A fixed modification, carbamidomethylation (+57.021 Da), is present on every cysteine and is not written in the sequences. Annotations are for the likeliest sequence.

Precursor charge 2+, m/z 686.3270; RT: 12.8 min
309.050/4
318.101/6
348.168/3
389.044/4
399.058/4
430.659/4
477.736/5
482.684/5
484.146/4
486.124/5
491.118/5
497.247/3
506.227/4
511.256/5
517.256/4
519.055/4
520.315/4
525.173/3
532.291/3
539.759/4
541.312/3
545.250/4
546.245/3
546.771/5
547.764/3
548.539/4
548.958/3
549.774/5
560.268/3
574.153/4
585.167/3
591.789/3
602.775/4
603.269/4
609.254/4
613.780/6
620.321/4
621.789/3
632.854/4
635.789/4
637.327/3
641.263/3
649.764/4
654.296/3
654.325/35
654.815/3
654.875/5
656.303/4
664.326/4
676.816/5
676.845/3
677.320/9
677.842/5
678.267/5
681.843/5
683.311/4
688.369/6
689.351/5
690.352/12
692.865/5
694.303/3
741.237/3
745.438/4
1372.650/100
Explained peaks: y6 690.35, b5 545.25, b9++ 511.26, b10++ 539.76, a5 517.26, precursor-H2O++ 677.32
Ranking:
1. GREMAHPELGM[Oxidation]K, probability 90%
PTMs: oxidation on M11
Formula: C56H94N18O18S2
Monoisotopic mass: 1370.6435 Da
Error: -2.9 ppm
Intensity explained: 9%
Protein: Translation initiation factor IF-3 (infC, B8H312)
Measured neutral mass: 1370.639 Da
Residues whose order the peaks leave open: G1-A5, P7-L9, M11-K12

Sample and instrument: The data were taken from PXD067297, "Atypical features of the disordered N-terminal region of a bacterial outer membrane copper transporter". The biological material was derived from Caulobacter vibrioides NA1000. Sample conditions: strain: NA1000; medium: PYE. Digest: trypsin. Source instrument: timsTOF Pro.